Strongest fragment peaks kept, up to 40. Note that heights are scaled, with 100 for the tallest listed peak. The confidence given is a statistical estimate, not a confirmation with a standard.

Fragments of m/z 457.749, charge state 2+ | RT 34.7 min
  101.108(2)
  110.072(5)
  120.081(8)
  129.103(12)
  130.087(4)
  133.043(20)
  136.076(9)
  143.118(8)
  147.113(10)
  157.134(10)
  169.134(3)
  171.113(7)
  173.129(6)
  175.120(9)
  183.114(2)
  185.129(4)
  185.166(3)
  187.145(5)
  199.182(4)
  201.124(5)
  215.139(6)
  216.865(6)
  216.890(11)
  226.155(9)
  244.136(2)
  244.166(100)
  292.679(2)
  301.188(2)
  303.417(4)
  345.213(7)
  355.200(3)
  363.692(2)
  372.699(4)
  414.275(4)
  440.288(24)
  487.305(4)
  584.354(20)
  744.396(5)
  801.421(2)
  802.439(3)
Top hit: GLC(cam)PALQR, probability 95%
Theoretical neutral mass: 913.4804 Da
Explained intensity: 22%
Bond coverage: 4 of 7
Measured neutral mass: 913.483 Da
Stretches of unproven order: G1-L2, A5-Q7
Peaks accounted for: C(cam) immonium (133.04) | a2 (143.12) | b2 (171.11) | y1 (175.12) | y5++ (292.68) | y6++ (372.70) | y4 (487.31) | y5 (584.35) | y6 (744.40)

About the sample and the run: The study's record names Homo sapiens and Mus musculus. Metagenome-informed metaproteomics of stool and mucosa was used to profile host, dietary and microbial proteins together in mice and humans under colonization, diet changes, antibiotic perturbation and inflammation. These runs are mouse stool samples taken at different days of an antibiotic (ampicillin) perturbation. Protease used: trypsin. Frag. method: HCD.